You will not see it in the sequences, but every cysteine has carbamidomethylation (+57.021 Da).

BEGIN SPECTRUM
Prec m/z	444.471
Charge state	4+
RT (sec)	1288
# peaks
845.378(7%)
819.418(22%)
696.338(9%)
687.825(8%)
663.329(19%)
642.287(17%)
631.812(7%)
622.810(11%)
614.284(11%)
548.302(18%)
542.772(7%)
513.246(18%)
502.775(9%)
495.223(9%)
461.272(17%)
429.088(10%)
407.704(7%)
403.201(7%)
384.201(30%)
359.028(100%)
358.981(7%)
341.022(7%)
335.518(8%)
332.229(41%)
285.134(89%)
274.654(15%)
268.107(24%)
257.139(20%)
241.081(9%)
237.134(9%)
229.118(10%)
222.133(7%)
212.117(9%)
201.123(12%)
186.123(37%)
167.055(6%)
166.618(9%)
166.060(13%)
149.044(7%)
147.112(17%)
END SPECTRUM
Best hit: FHVEEEGKGVDSEGKK, firm
Theoretical neutral mass: 1773.8533 Da
Assigned peaks: [(147.112, "y1"), (166.618, "y3^2"), (186.123, "GK internal"), (201.123, "VE-CO internal"), (222.133, "y4-H2O^2"), (229.118, "VE internal"), (237.134, "HV internal"), (257.139, "a2"), (274.654, "y5^2"), (285.134, "b2"), (332.229, "y3"), (335.518, "y10^3"), (384.201, "b3"), (407.704, "y15^4"), (461.272, "y4"), (502.775, "y10^2"), (513.246, "b4"), (548.302, "y5"), (614.284, "b11^2"), (622.810, "y12-H2O^2"), (631.812, "y12^2"), (642.287, "b5"), (663.329, "y6"), (687.825, "y13-NH3^2"), (696.338, "y13^2"), (819.418, "y8")]

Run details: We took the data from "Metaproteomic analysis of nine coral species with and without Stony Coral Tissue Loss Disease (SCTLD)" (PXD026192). The sample: organism: Meandrina meandrites; material: coral nubbin (tissue with skeleton). The digest was prepared with trypsin. The instrument used was Orbitrap Fusion Lumos.